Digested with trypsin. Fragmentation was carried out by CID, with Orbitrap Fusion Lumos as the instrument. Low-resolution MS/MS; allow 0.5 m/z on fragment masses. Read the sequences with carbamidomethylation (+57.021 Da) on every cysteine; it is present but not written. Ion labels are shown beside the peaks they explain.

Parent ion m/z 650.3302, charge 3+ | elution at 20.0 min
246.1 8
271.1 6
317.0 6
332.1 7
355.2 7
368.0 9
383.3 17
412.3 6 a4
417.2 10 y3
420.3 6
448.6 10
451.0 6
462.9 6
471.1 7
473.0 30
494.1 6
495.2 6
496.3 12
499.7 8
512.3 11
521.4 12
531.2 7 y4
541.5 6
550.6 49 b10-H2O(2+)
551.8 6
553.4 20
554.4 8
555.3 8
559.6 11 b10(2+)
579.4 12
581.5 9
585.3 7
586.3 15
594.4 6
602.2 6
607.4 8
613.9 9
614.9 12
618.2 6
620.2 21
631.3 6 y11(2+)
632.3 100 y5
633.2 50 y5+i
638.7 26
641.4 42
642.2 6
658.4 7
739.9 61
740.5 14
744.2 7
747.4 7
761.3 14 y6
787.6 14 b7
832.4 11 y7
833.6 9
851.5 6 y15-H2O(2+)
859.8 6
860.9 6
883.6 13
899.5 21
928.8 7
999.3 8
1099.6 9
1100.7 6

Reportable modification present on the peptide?
Yes; oxidation on M5.

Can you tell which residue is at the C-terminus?
R, that is, arginine.

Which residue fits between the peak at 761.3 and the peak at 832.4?
For a gap of 71.1, the match is alanine (A), with residue mass 71.0.

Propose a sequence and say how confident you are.
TKPIM(ox)TVQTTAETNQNR
Estimated confidence: secure, 99%

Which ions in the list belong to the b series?
b7 and b10.

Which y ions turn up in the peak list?
y3, y4, y5, y6, y7 and y11.